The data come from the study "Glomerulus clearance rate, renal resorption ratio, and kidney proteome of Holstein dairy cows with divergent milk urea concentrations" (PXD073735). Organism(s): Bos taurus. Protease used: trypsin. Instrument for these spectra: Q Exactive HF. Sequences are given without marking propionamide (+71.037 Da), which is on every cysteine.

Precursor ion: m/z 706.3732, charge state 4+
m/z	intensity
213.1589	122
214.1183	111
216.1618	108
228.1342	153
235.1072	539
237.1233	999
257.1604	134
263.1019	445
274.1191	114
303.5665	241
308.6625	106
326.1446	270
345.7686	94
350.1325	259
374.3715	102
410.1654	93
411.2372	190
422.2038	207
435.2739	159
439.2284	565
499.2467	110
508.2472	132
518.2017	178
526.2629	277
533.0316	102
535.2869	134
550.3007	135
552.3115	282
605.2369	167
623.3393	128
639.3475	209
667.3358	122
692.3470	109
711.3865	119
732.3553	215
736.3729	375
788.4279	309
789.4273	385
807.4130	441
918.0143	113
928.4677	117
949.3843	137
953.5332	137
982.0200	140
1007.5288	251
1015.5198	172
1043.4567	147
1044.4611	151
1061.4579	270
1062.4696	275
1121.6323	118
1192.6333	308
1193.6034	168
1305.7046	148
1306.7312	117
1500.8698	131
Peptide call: KQDATSTITSIASNVIGQSLAWDFIR (prob. 90%)
Modified residues: none | Explained intensity: 24% | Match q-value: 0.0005 | Protein: Aminopeptidase N (ANPEP, P79098) | Protein positions: 855-880 | Taxon: Bos taurus | Measured neutral mass: 2821.464 Da
Fragment annotation: y6 807.4130, y5 736.3729, y10 1192.6333, b5-H2O 526.2629, y8 1007.5288, b7 732.3553, b10-H2O 1015.5198, y3 435.2739, y11 1305.7046, y4 550.3007, b2 257.1604, b10-H2O^2 508.2472, b9-H2O 928.4677